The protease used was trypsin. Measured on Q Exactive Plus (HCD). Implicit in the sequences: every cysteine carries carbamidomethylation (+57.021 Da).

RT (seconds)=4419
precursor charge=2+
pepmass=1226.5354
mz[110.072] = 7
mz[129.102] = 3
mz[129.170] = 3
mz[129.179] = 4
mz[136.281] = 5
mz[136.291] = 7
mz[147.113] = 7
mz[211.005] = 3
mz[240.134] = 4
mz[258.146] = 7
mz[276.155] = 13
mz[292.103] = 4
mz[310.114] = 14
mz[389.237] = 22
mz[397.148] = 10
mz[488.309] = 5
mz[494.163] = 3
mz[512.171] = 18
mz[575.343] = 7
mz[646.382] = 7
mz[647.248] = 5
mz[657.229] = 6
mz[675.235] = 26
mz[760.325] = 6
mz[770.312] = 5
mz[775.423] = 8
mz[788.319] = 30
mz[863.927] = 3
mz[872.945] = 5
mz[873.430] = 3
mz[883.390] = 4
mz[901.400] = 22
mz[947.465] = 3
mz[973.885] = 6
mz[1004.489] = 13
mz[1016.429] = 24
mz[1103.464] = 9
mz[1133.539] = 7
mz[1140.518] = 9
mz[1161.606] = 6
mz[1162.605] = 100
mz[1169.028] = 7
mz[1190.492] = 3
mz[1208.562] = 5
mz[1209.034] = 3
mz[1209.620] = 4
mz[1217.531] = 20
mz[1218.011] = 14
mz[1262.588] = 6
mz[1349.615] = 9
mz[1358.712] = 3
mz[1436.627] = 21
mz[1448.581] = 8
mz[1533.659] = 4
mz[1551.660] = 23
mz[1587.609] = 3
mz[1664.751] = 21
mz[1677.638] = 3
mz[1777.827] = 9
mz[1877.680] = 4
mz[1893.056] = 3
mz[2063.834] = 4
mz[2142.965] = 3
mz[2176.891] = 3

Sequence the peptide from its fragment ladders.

The neutral mass of the precursor (m/z 1226.5354, 2+) is 2451.056 Da.

Stepping through the y ions from the C-terminus, beginning from water plus a proton (19.018):
y1 147.113: +128.095 = K
y2 276.155: +129.042 = E
y3 389.237: +113.082 = L/I
y4 488.309: +99.072 = V
y5 575.343: +87.034 = S
y6 646.382: +71.039 = A
y7 775.423: +129.041 = E
y9 947.465: +172.042 = possibly D + G
y10 1004.489: +57.024 = G
y11 1133.539: +129.050 = E
y12 1262.588: +129.049 = E
y13 1349.615: +87.027 = S
y15 1551.660: +202.045 = possibly D + S
y16 1664.751: +113.091 = L/I
y17 1777.827: +113.076 = L/I
y ion 2142.965: +365.138 = residues left unassigned
Delta (MH+ - last y): 309.10 = residues left unassigned

Take a proton (1.007) as the start and read the b series from the N-terminus:
b ion 310.114: +309.107 = residues left unassigned
b ion 397.148: +87.034 = S
b ion 512.171: +115.023 = D
b ion 675.235: +163.064 = Y
b ion 788.319: +113.084 = L/I
b ion 901.400: +113.081 = L/I
b ion 1016.429: +115.029 = D
b ion 1103.464: +87.035 = S
b ion 1190.492: +87.028 = S
b ion 1448.581: +258.089 = possibly E + E
b ion 1677.638: +229.057 = possibly D + N
b ion 2063.834: +386.196 = residues left unassigned
Between the last b ion and the whole peptide (MH+ - H2O): 370.22 = residues left unassigned

These singly charged ions give only part of the sequence: {309.107}SDYLLDSSEEG{172.042}EASVLEK. Each L may be isoleucine.

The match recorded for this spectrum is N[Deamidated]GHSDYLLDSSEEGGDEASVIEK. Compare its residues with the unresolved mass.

N[Deamidated]GH weighs 309.107, for the gap of 309.107.
GD weighs 172.048, for the gap of 172.042.
The peptide's calculated mass is 2451.056 Da.

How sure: very strong
Peak identities: 110.072 is imm(H) | 129.102 is y1-H2O | 147.113 is y1 | 258.146 is y2-H2O | 276.155 is y2 | 292.103 is b3-H2O | 310.114 is b3 | 389.237 is y3 | 397.148 is b4 | 488.309 is y4 | 494.163 is b5-H2O | 512.171 is b5 | 575.343 is y5 | 646.382 is y6 | 657.229 is b6-H2O | 675.235 is b6 | 760.325 is a7 | 770.312 is b7-H2O | 775.423 is y7 | 788.319 is b7 | 873.430 is y8-NH3 | 883.390 is b8-H2O | 901.400 is b8 | 947.465 is y9 | 973.885 is b19-H2O^2+ | 1004.489 is y10 | 1016.429 is b9 | 1103.464 is b10 | 1133.539 is y11 | 1140.518 is y21^2+ | 1169.028 is y22^2+ | 1190.492 is b11 | 1217.531 is precursor-H2O^2+ | 1218.011 is precursor-NH3^2+ | 1262.588 is y12 | 1349.615 is y13 | 1436.627 is y14 | 1448.581 is b13 | 1533.659 is y15-H2O | 1551.660 is y15 | 1664.751 is y16 | 1677.638 is b16 | 1777.827 is y17 | 2063.834 is b20 | 2142.965 is y20 | 2176.891 is b21